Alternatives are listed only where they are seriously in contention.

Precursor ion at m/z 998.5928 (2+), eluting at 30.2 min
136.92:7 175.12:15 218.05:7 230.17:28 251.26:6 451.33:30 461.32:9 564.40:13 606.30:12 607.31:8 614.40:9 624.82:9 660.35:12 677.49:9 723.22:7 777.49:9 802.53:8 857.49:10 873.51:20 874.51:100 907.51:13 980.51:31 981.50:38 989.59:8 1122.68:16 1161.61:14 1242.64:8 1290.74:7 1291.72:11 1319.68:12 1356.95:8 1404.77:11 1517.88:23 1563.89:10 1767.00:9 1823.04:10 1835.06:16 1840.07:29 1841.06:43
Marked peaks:
- y1, 451.33
- b1, 461.32
- y2, 564.40
- b3-NH3, 614.40
- b10 2+, 624.82
- b11 2+, 660.35
- y3, 677.49
- b6-NH3, 857.49
- b6, 874.51
- precursor-H2O 2+, 989.59
- y8, 1122.68
- b9, 1161.61
- b11, 1319.68
Peptide candidates:
1. [+304.2071]-RAVAGDASESALLK[+304.2071] (almost certain, 99%)
Modifications: a TMTpro tag on the N-terminus and a TMTpro tag on K14; Formula: C74[13C]14H152N20[15N]4O27; Mass error: +5.0 ppm; Explained intensity: 39%; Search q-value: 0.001; Taxon: Mus musculus

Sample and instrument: The material is from Mus musculus. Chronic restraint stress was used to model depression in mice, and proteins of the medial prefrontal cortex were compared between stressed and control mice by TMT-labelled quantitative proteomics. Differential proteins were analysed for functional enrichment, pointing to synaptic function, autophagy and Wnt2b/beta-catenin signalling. Experimental condition: material: medial prefrontal cortex. The digestion used trypsin. Which instrument? Orbitrap Fusion Lumos.